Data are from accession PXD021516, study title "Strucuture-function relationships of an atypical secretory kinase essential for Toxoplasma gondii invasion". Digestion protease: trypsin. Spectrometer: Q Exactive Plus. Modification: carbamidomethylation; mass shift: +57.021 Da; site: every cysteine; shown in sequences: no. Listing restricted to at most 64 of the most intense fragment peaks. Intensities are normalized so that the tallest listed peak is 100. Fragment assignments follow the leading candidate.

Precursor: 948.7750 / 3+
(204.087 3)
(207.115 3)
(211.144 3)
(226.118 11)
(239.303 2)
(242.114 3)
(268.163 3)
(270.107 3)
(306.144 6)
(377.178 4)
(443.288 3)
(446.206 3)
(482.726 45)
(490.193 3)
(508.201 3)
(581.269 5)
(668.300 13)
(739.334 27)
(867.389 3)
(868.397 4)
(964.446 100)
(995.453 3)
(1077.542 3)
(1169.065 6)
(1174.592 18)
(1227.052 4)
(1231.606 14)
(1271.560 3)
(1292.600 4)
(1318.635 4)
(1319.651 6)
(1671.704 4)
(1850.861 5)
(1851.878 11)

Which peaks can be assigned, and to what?
y3 +SDR at 377.178; y5 +GF at 581.269; y6 +S at 668.300; y7 +A at 739.334; y8 +Q at 867.389; y9 +P at 964.446; y9^2 at 482.726; y10 +L at 1077.542; y11 +P at 1174.592; y12 +G at 1231.606; y13 +S at 1318.635; y18 at 1850.861; y23^2 at 1169.065; b3 +TGF at 306.144; b5 +SD at 508.201; y17-18^2 at 868.397; b5-18 at 490.193; internal PL at 211.144; internal PQ at 226.118; internal SGP at 242.114; internal GPL at 268.163; internal PSNF at 446.206; y18 iso1 at 1851.878

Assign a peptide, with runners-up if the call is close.
TGFSDGTEAKPSNFSSGPLPQASGFSDR [near certain]

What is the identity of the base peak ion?
m/z 964.446 = y9; the last 9 residues (PQASGFSDR), charge 1+.

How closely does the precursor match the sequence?
Taking 948.7739 as the calculated m/z, the error equals +1.2 ppm.

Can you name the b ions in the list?
b3 and b5.